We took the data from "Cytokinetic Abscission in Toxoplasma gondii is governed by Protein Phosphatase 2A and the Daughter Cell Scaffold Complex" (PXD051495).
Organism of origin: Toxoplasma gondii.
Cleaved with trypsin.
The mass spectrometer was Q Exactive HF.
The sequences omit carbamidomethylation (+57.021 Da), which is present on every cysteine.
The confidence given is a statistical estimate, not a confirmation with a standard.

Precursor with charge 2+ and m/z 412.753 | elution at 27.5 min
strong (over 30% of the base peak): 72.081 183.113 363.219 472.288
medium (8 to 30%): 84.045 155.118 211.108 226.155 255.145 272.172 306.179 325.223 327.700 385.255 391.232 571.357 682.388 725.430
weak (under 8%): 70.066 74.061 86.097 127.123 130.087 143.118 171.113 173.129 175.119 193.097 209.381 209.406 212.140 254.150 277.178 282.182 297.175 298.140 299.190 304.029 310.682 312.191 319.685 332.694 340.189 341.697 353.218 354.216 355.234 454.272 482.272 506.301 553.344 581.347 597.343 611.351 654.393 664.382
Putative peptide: KPEVVPR (confidence 0.45); else KEVPVPR (confidence 0.10)
Neutral mass: 823.491 Da
Peak annotations (first sequence): {"y1 +R": 175.119, "y2 +P": 272.172, "b2 +KP": 226.155, "y2-NH3": 255.145, "y3-NH3": 354.216, "y6-NH3++": 340.189, "Imm-P": 70.066, "Imm-V": 72.081, "Imm-E-H2O": 84.045}